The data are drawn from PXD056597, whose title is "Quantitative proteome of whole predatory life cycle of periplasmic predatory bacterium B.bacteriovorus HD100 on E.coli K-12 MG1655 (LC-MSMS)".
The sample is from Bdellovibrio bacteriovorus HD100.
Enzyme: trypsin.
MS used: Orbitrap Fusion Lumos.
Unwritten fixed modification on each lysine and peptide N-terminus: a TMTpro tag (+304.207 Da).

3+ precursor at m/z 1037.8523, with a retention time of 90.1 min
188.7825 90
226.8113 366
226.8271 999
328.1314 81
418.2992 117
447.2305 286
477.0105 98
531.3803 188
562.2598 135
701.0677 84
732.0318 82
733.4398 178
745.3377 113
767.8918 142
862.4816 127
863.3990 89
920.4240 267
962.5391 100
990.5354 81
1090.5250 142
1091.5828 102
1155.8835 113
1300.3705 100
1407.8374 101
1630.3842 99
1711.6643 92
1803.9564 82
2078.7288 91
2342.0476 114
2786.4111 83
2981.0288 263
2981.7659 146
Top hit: LISDEQTSENLTSAIDGLGGMLDSANR (prob. 90%)
Modifications: only the fixed ones | Chemical formula: C122[13C]7H216N34[15N]2O50S | Calculated monoisotopic mass: 3110.5362 Da | Precursor error: -0.4 ppm | Share of listed intensity explained: 35% | Source protein: ABC-type organic solvent transporter, solute-binding periplasmic protein (Bd3120, Q6MIN3) | Protein positions: 253-279 | Taxon: Bdellovibrio bacteriovorus | Precursor neutral mass: 3110.535 Da | Order taken from the database: S3-D4, S8-D16, G17-L18, G20-L22, S24-R27
What each peak is:
ion	m/z
y4	447.2305
y5 +D	562.2598
y8 +GML	863.3990
y9 +G	920.4240
y11 +GL	1090.5250
b1 +L	418.2992
b2 +I	531.3803
b4 +SD	733.4398
b5 +E	862.4816
b6 +Q	990.5354
b7 +T	1091.5828
a6	962.5391